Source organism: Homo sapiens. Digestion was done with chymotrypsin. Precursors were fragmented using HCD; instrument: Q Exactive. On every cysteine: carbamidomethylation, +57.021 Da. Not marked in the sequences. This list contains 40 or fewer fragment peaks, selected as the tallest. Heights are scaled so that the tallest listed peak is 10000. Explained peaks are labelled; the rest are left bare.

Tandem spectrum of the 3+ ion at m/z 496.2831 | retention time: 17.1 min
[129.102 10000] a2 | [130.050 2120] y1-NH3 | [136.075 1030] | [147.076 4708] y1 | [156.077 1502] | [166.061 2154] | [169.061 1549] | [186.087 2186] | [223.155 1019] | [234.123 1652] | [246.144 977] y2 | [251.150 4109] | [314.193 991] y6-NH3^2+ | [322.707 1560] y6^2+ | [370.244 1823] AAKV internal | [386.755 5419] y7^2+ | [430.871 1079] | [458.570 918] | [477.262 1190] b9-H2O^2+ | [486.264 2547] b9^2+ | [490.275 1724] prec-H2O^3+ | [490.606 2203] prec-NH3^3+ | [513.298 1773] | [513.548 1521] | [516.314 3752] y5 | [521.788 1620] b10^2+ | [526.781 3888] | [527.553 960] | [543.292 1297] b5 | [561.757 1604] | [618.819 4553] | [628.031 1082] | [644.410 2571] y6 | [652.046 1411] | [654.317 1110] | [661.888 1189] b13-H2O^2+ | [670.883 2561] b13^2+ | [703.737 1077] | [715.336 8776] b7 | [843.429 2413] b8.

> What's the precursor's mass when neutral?
Applying (m/z − 1.00728) × 3 yields 1485.827 Da.

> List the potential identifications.
GVRTEGDKKAAKVQ
Assignment confidence: firm

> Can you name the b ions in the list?
b5, b7, b8, b9, b10 and b13.

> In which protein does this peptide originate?
Eukaryotic translation initiation factor 2 subunit 3B (EIF2S3B, Q2VIR3), residues 383 to 396; the same sequence is also encoded elsewhere (other genes: 1).